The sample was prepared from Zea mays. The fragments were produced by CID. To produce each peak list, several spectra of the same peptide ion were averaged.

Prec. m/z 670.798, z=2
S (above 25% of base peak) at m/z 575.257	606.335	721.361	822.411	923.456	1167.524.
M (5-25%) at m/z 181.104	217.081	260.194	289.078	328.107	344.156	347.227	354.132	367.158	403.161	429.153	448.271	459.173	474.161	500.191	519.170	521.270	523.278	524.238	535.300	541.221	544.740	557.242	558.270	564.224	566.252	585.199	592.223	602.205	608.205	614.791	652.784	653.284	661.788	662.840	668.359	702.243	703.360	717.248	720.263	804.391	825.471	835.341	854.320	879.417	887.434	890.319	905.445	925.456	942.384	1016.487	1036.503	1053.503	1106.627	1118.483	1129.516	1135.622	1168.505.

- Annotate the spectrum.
  260.19 is y2, 347.23 is y3, 448.27 is y4, 535.30 is y5, 606.34 is y6, 721.36 is y7, 822.41 is y8, 923.46 is y9, 1167.52 is y11, 289.08 is b2, 519.17 is b4, 703.36 is y7-18, 804.39 is y8-18, 905.45 is y9-18, 575.26 is y11-18^2+, 602.21 is b5-18, 661.79 is precursor-18^2+, 217.08 is TD internal

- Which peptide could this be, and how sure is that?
  * [+42.0106]-MDETTDASTSLK, very strong, 99%

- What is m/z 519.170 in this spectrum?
  m/z 519.170 is labelled b4, which refers to the first 4 residues (MDET), charge 1+.